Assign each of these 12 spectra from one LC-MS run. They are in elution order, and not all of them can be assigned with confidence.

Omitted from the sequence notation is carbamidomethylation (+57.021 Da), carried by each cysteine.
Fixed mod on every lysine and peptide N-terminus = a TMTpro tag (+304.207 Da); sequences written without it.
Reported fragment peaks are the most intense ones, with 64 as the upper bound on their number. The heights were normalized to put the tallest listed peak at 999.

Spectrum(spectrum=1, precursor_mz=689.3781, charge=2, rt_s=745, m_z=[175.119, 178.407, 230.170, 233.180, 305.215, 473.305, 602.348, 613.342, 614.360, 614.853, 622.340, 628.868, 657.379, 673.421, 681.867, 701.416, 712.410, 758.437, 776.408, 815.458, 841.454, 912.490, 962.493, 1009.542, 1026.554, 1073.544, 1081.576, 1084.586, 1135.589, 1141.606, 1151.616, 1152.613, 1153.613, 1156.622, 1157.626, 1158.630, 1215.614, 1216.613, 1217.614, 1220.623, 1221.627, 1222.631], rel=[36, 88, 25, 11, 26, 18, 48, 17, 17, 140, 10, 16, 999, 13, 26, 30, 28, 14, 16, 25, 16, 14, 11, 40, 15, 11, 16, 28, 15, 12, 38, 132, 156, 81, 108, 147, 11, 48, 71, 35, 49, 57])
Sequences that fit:
* PAEVGGM[Oxidation]QLR | 0.90
Formula: C52[13C]7H101N15[15N]2O18S; Precursor mass error: +0.7 ppm; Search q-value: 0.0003; Precursor neutral mass: 1376.742 Da; Order not shown by the fragments: P1-A2, Q8-L9
Assignments:
m/z 175.119: y1 +R
m/z 776.408: y7
m/z 473.305: b2 +PA
m/z 602.348: b3 +E
m/z 701.416: b4 +V
m/z 758.437: b5 +G
m/z 815.458: b6 +G
m/z 962.493: b7 +M[Oxidation]
m/z 613.342: y6-CH4SO
m/z 712.410: y7-CH4SO
m/z 841.454: y8-CH4SO
m/z 912.490: y9-CH4SO
m/z 1026.554: b8-CH4SO
m/z 673.421: a4
m/z 657.379: p-CH4SO++
m/z 305.215: intact tag

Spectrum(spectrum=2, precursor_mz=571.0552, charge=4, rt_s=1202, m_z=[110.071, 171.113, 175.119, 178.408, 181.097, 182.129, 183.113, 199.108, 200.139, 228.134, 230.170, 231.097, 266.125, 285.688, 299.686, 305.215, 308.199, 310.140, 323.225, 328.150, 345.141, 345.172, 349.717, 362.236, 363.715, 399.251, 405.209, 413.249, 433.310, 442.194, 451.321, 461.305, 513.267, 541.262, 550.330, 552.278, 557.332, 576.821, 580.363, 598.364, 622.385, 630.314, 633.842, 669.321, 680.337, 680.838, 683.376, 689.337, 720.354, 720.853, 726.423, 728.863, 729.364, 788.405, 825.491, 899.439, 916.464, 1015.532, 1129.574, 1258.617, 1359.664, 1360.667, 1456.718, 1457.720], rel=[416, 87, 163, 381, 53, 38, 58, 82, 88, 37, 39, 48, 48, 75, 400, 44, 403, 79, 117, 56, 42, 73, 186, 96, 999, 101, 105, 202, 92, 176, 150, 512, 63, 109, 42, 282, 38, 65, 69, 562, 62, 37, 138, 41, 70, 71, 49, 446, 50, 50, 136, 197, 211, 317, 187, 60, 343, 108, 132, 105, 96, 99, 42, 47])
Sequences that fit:
* GVHQVPTENVQVHFTER | 0.99
Formula: C94[13C]7H158N28[15N]2O30; Precursor mass error: -0.8 ppm; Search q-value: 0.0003; Precursor neutral mass: 2280.192 Da; Order not shown by the fragments: T15-E16
Assignments:
m/z 175.119: y1 +R
m/z 405.209: y3 +TE
m/z 552.278: y4 +F
m/z 689.337: y5 +H
m/z 345.172: y5++
m/z 788.405: y6 +V
m/z 916.464: y7 +Q
m/z 1015.532: y8 +V
m/z 1129.574: y9 +N
m/z 1258.617: y10 +E
m/z 1359.664: y11 +T
m/z 680.337: y11++
m/z 1456.718: y12 +P
m/z 728.863: y12++
m/z 362.236: b1 +G
m/z 461.305: b2 +V
m/z 598.364: b3 +H
m/z 299.686: b3++
m/z 726.423: b4 +Q
m/z 363.715: b4++
m/z 825.491: b5 +V
m/z 413.249: b5++
m/z 576.821: b8++ +PTE
m/z 633.842: b9++ +N
m/z 683.376: b10++ +V
m/z 899.439: y7-NH3
m/z 720.354: y12-NH3++
m/z 433.310: a2
m/z 171.113: int PT-CO
m/z 181.097: int PT-H2O
m/z 199.108: int PT
m/z 200.139: int QV-CO
m/z 228.134: int QV
m/z 231.097: int TE
m/z 266.125: int HQ
m/z 310.140: int PTE-H2O
m/z 328.150: int PTE
m/z 345.141: int TEN
m/z 442.194: int PTEN
m/z 541.262: int PTENV
m/z 669.321: int PTENVQ
m/z 110.071: imm. H
m/z 305.215: intact tag
m/z 680.838: y11++ M+1
m/z 720.853: y12-NH3++ M+1
m/z 729.364: y12++ M+1
m/z 1360.667: y11 M+1
m/z 1457.720: y12 M+1

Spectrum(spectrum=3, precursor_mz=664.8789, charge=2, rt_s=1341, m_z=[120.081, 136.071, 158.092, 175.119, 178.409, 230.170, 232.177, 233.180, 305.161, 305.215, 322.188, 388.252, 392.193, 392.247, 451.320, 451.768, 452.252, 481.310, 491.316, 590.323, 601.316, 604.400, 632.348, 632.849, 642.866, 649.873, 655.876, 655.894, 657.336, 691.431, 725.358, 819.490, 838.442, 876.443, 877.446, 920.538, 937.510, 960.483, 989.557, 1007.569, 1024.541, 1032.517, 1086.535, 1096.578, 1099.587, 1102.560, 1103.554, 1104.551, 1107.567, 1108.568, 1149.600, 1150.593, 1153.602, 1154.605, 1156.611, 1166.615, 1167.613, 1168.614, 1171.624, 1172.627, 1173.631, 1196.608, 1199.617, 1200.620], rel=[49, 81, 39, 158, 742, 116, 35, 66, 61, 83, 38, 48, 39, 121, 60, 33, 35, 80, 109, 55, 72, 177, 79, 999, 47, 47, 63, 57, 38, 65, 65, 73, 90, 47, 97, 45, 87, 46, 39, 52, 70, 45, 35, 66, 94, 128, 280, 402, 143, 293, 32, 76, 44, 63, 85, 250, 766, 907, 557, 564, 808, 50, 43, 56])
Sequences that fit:
* SVLSQTSFR | 0.45
* SVISQTSFR | 0.45
I/L variants: identical fragment masses.
Precursor neutral mass: 1327.743 Da
Assignments, taking the likeliest candidate:
m/z 175.119: y1 +R
m/z 322.188: y2 +F
m/z 725.358: y6
m/z 838.442: y7 +L
m/z 937.510: y8 +V
m/z 392.247: b1 +S
m/z 491.316: b2 +V
m/z 604.400: b3 +L
m/z 691.431: b4 +S
m/z 819.490: b5 +Q
m/z 920.538: b6 +T
m/z 1007.569: b7 +S
m/z 158.092: y1-NH3
m/z 305.161: y2-NH3
m/z 392.193: y3-NH3
m/z 989.557: b7-H2O
m/z 655.876: p-H2O++
m/z 120.081: imm. F
m/z 305.215: intact tag

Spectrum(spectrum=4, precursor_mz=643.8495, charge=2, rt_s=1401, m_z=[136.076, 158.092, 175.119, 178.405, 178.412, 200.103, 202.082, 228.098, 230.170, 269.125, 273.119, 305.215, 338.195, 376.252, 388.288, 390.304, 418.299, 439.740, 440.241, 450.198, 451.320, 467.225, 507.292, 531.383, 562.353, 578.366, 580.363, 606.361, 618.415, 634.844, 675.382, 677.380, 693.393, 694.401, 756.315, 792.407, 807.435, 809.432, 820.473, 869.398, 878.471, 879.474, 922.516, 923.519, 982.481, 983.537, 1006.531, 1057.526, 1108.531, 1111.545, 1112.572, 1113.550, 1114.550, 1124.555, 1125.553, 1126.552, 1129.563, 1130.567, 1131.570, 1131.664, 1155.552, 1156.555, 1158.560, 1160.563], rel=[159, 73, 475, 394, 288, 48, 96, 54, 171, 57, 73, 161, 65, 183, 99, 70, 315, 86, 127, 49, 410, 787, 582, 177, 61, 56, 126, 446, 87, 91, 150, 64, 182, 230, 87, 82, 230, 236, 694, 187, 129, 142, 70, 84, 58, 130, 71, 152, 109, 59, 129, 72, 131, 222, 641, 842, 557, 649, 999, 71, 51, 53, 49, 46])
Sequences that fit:
* LISSDYER | 0.90
* LLSSDYER | 0.05
I/L variants: identical fragment masses.
Formula: C50[13C]7H92N12[15N]2O19; Precursor mass error: +0.4 ppm; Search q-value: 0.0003; Precursor neutral mass: 1285.684 Da; Order not shown by the fragments: S4-D5
Assignments, taking the likeliest candidate:
m/z 175.119: y1 +R
m/z 467.225: y3 +YE
m/z 756.315: y6 +SSD
m/z 869.398: y7 +I
m/z 418.299: b1 +L
m/z 531.383: b2 +I
m/z 618.415: b3 +S
m/z 820.473: b5 +SD
m/z 983.537: b6 +Y
m/z 1112.572: b7 +E
m/z 158.092: y1-NH3
m/z 450.198: y3-NH3
m/z 390.304: a1
m/z 634.844: p-H2O++
m/z 136.076: imm. Y
m/z 305.215: intact tag

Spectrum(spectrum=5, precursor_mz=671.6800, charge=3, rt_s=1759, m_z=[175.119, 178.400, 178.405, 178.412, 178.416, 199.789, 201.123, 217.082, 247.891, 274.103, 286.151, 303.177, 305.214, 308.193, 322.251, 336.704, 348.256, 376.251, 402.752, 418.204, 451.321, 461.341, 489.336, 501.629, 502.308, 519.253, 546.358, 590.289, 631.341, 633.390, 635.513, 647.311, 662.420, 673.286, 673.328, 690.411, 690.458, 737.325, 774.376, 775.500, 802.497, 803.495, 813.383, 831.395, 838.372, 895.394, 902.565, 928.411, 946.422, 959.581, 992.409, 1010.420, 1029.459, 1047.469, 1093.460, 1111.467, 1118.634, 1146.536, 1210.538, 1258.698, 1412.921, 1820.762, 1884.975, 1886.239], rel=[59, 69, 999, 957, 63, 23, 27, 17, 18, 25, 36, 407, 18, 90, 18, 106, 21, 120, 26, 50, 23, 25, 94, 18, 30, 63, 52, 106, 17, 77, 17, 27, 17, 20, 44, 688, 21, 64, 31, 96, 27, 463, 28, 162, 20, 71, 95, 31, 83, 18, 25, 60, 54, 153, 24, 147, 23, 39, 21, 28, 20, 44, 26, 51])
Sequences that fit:
* ALGSGLVTDGTM[Oxidation]ATDQR | 0.99
Formula: C76[13C]7H142N22[15N]2O31S; Precursor mass error: +0.6 ppm; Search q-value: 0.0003; Precursor neutral mass: 2012.018 Da; Order not shown by the fragments: none
Assignments:
m/z 175.119: y1 +R
m/z 303.177: y2 +Q
m/z 418.204: y3 +D
m/z 519.253: y4 +T
m/z 590.289: y5 +A
m/z 737.325: y6 +M[Oxidation]
m/z 838.372: y7 +T
m/z 895.394: y8 +G
m/z 1010.420: y9 +D
m/z 1111.467: y10 +T
m/z 1210.538: y11 +V
m/z 376.251: b1 +A
m/z 489.336: b2 +L
m/z 546.358: b3 +G
m/z 633.390: b4 +S
m/z 690.411: b5 +G
m/z 803.495: b6 +L
m/z 902.565: b7 +V
m/z 1118.634: b9 +TD
m/z 286.151: y2-NH3
m/z 673.328: y6-CH4SO
m/z 774.376: y7-CH4SO
m/z 831.395: y8-CH4SO
m/z 946.422: y9-CH4SO
m/z 992.409: y9-H2O
m/z 1047.469: y10-CH4SO
m/z 1093.460: y10-H2O
m/z 1146.536: y11-CH4SO
m/z 1258.698: b11-H2O
m/z 348.256: a1
m/z 461.341: a2
m/z 662.420: a5
m/z 775.500: a6
m/z 201.123: int VT
m/z 217.082: int TD
m/z 274.103: int TDG
m/z 305.214: intact tag

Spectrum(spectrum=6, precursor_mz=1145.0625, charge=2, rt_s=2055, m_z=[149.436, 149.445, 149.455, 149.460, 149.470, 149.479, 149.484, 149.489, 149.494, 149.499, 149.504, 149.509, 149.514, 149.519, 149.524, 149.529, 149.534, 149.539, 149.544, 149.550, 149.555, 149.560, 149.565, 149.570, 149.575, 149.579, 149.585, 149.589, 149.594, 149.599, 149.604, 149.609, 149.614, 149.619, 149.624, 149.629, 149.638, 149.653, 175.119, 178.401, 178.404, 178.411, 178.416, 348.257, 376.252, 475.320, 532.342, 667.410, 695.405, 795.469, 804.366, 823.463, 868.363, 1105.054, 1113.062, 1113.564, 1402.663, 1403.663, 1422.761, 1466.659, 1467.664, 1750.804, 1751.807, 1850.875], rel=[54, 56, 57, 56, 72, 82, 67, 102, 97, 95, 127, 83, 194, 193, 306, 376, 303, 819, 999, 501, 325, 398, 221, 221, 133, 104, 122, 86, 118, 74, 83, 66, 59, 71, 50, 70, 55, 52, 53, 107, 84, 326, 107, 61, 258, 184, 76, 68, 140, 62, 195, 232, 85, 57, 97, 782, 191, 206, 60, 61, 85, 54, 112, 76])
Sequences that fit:
* AVGYQPTLATDMGTM[Oxidation]QER | 0.50
* AVGYQPTLATDM[Oxidation]GTMQER | 0.40
* anything else | 0.10
The fragments leave the site open.
Precursor neutral mass: 2288.110 Da
Assignments, taking the likeliest candidate:
m/z 175.119: y1 +R
m/z 868.363: y7
m/z 1466.659: y13
m/z 376.252: b1 +A
m/z 475.320: b2 +V
m/z 532.342: b3 +G
m/z 695.405: b4 +Y
m/z 823.463: b5 +Q
m/z 804.366: y7-CH4SO
m/z 1402.663: y13-CH4SO
m/z 1750.804: y16-CH4SO
m/z 348.257: a1
m/z 667.410: a4
m/z 795.469: a5
m/z 1113.062: p-CH4SO++
m/z 1403.663: y13-CH4SO M+1
m/z 1467.664: y13 M+1

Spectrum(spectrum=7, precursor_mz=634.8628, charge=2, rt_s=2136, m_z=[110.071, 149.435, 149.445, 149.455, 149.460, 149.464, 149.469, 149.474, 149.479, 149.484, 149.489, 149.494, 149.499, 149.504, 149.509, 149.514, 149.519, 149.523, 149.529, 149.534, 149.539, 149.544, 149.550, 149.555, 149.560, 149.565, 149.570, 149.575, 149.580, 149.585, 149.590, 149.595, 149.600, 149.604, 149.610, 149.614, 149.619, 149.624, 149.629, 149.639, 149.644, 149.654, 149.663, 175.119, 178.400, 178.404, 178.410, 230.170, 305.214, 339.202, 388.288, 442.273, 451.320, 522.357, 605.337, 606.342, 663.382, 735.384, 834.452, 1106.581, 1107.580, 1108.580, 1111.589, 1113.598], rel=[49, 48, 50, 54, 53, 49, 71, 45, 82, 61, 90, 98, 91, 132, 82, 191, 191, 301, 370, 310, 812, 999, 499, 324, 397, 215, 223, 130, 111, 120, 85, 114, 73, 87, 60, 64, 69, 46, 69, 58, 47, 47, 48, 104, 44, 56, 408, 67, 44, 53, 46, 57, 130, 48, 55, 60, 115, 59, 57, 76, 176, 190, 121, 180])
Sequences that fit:
* VSDEVFIR | 0.50
* anything else | 0.50
Precursor neutral mass: 1267.711 Da
Assignments:
m/z 175.119: y1 +R
m/z 663.382: y5
m/z 606.342: b3 +VSD
m/z 735.384: b4 +E
m/z 834.452: b5 +V
m/z 305.214: intact tag

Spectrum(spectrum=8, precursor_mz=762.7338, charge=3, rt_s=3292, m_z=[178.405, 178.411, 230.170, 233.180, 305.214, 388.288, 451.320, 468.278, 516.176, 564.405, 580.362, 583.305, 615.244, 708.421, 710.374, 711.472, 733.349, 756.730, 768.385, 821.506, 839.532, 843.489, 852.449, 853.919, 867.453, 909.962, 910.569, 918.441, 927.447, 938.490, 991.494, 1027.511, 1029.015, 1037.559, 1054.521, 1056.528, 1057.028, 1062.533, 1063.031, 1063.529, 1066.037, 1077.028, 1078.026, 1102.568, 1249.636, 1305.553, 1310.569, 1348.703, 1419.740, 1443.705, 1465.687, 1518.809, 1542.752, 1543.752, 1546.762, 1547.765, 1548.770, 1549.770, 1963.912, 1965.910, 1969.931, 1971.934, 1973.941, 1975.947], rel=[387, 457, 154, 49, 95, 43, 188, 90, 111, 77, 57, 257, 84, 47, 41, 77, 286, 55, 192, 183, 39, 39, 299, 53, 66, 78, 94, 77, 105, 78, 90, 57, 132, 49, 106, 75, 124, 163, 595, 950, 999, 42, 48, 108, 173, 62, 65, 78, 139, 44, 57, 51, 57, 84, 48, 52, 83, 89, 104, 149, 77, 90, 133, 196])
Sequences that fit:
* YDGQVAVFGSDLQEK with a sodium ion in place of a proton (+21.982 Da); the site is not settled | 0.90
Precursor neutral mass: 2285.180 Da
Assignments:
m/z 451.320: y1 +K
m/z 580.362: y2 +E
m/z 708.421: y3 +Q
m/z 821.506: y4 +L
m/z 1102.568: y7 +GSD[Cation:Na]
m/z 1249.636: y8 +F
m/z 1348.703: y9 +V
m/z 1419.740: y10 +A
m/z 710.374: y10++
m/z 1518.809: y11 +V
m/z 852.449: y13++ +GQ
m/z 909.962: y14++ +D
m/z 468.278: b1 +Y
m/z 583.305: b2 +D
m/z 768.385: b4 +GQ
m/z 867.453: b5 +V
m/z 938.490: b6 +A
m/z 1037.559: b7 +V
m/z 1465.687: b11
m/z 756.730: p-H2O+++
m/z 305.214: intact tag

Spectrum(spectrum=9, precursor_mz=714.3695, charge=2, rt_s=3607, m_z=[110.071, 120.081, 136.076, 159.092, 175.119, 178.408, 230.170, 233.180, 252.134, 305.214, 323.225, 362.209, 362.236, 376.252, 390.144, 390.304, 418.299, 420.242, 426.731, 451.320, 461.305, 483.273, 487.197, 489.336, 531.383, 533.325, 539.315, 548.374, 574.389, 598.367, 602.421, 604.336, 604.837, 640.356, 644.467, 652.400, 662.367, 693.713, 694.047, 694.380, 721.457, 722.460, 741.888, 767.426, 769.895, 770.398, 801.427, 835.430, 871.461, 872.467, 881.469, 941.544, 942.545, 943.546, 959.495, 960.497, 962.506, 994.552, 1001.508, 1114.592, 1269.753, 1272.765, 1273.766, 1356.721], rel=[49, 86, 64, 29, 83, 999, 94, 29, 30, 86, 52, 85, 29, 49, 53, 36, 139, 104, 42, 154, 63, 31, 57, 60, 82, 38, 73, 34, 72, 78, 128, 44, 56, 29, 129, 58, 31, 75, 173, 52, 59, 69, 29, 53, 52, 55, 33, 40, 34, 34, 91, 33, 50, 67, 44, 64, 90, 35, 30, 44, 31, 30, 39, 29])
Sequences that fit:
* GVLFYGPPGCG | 0.80
* anything else | 0.20
Precursor neutral mass: 1426.724 Da
Assignments:
m/z 390.144: y4
m/z 487.197: y5 +P
m/z 362.236: b1 +G
m/z 461.305: b2 +V
m/z 574.389: b3 +L
m/z 721.457: b4 +F
m/z 941.544: b6 +YG
m/z 120.081: imm. F
m/z 136.076: imm. Y
m/z 305.214: intact tag

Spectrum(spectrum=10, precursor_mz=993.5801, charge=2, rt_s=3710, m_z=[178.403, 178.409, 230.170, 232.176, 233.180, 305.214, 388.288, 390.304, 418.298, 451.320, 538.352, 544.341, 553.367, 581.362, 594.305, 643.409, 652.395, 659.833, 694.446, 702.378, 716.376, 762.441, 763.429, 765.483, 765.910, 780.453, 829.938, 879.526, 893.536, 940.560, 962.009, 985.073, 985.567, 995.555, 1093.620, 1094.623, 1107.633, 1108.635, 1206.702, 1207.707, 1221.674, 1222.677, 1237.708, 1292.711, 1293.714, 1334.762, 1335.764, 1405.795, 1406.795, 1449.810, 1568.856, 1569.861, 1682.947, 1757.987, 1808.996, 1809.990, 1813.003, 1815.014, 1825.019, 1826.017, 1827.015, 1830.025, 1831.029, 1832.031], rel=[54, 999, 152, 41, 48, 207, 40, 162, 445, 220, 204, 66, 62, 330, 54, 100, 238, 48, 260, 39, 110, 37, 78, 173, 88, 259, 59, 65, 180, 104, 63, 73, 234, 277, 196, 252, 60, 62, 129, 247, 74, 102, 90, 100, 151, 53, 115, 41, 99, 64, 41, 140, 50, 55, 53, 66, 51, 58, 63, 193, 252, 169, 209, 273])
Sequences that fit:
* LYLANDVIQNSK | 0.99
Formula: C77[13C]14H150N18[15N]4O26; Precursor mass error: +0.7 ppm; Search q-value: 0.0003; Precursor neutral mass: 1985.146 Da; Order not shown by the fragments: D6-V7
Assignments:
m/z 451.320: y1 +K
m/z 538.352: y2 +S
m/z 652.395: y3 +N
m/z 780.453: y4 +Q
m/z 893.536: y5 +I
m/z 1107.633: y7 +DV
m/z 1221.674: y8 +N
m/z 1292.711: y9 +A
m/z 1405.795: y10 +L
m/z 1568.856: y11 +Y
m/z 418.298: b1 +L
m/z 581.362: b2 +Y
m/z 694.446: b3 +L
m/z 765.483: b4 +A
m/z 879.526: b5 +N
m/z 1093.620: b7 +DV
m/z 1206.702: b8 +I
m/z 1334.762: b9 +Q
m/z 762.441: y4-H2O
m/z 763.429: y4-NH3
m/z 390.304: a1
m/z 553.367: a2
m/z 985.073: p-NH3++
m/z 305.214: intact tag
m/z 1094.623: b7 M+1
m/z 1108.635: y7 M+1
m/z 1222.677: y8 M+1
m/z 1293.714: y9 M+1

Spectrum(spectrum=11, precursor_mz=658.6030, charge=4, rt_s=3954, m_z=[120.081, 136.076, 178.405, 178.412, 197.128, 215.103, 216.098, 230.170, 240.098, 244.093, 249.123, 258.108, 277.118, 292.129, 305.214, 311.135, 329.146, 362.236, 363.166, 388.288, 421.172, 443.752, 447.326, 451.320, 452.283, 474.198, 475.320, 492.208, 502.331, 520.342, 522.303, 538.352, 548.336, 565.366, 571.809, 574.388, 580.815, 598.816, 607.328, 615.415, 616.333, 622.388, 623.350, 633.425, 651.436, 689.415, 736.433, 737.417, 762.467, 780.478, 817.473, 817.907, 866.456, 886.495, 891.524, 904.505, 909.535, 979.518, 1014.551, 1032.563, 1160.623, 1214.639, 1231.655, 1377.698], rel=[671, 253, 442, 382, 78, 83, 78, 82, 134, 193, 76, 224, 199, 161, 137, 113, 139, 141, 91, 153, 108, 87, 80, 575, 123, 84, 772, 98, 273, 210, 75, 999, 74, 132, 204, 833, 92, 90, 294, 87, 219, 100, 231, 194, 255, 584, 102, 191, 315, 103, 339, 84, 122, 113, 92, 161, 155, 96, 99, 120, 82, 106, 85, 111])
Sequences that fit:
* GIVDQSQQAYQEAFE[Dehydrated]ISK | 0.50
* GIVDQSQQAYQEAFEIS[Dehydrated]K | 0.20
* GIVDQSQQAYQE[Dehydrated]AFEISK | 0.05
* anything else | 0.25
The fragments leave the site open.
Precursor neutral mass: 2630.383 Da
Assignments, taking the likeliest candidate:
m/z 451.320: y1 +K
m/z 538.352: y2 +S
m/z 651.436: y3 +I
m/z 762.467: y4 +E[Dehydrated]
m/z 909.535: y5 +F
m/z 362.236: b1 +G
m/z 475.320: b2 +I
m/z 574.388: b3 +V
m/z 689.415: b4 +D
m/z 817.473: b5 +Q
m/z 904.505: b6 +S
m/z 1032.563: b7 +Q
m/z 1160.623: b8 +Q
m/z 1231.655: b9 +A
m/z 520.342: y2-H2O
m/z 633.425: y3-H2O
m/z 891.524: y5-H2O
m/z 886.495: b6-H2O
m/z 1014.551: b7-H2O
m/z 1214.639: b9-NH3
m/z 1377.698: b10-NH3
m/z 447.326: a2
m/z 215.103: int VD
m/z 216.098: int QS
m/z 240.098: int QE-H2O
m/z 244.093: int DQ
m/z 258.108: int QE
m/z 292.129: int YQ
m/z 311.135: int QEA-H2O
m/z 329.146: int QEA
m/z 363.166: int QAY
m/z 421.172: int YQE
m/z 492.208: int AYQE
m/z 120.081: imm. F
m/z 136.076: imm. Y
m/z 305.214: intact tag

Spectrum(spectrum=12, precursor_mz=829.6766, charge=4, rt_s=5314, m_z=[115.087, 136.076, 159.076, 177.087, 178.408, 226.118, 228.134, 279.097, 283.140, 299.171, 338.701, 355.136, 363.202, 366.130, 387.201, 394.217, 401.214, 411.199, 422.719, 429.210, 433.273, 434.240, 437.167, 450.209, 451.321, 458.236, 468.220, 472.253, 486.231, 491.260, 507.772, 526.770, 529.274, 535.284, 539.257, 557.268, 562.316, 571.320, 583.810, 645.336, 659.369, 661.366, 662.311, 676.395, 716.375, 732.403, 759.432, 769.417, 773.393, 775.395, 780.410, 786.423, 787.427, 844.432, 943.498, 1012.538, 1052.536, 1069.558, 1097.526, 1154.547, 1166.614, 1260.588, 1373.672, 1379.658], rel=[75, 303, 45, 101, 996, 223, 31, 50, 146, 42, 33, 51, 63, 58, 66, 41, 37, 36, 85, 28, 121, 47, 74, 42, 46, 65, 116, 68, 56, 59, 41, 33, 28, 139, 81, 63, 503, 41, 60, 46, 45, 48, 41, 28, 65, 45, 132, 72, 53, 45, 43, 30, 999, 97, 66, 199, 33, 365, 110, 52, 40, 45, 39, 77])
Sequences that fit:
* QEPQPQGPPPAAGAVASYDYLVIGGGSGGLAS | 0.90
Formula: C141[13C]7H228N36[15N]2O48; Precursor mass error: +0.9 ppm; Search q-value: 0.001; Precursor neutral mass: 3314.677 Da; Order not shown by the fragments: P5-Q6, P9-V22, G24-L30, A31-S32
Assignments:
m/z 177.087: y2 +AS
m/z 662.311: y9
m/z 775.395: y10 +I
m/z 433.273: b1 +Q
m/z 562.316: b2 +E
m/z 659.369: b3 +P
m/z 787.427: b4 +Q
m/z 1012.538: b6 +PQ
m/z 1069.558: b7 +G
m/z 1166.614: b8 +P
m/z 159.076: y2-H2O
m/z 769.417: b4-H2O
m/z 1052.536: b7-NH3
m/z 759.432: a4
m/z 226.118: int PQ
m/z 228.134: int GAV
m/z 279.097: int YD
m/z 283.140: int PQG
m/z 299.171: int AGAV
m/z 363.202: int PPPA
m/z 366.130: int SYD
m/z 411.199: int QPQG
m/z 434.240: int PPPAA
m/z 437.167: int ASYD
m/z 491.260: int PPPAAG
m/z 136.076: imm. Y

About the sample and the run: Sample species: Homo sapiens. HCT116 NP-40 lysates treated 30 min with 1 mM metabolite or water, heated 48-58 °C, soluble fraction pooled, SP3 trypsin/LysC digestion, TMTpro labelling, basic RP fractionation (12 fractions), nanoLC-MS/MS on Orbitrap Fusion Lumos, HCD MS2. The protease used was trypsin. MS instrument: Orbitrap Fusion Lumos | fragmentation: HCD.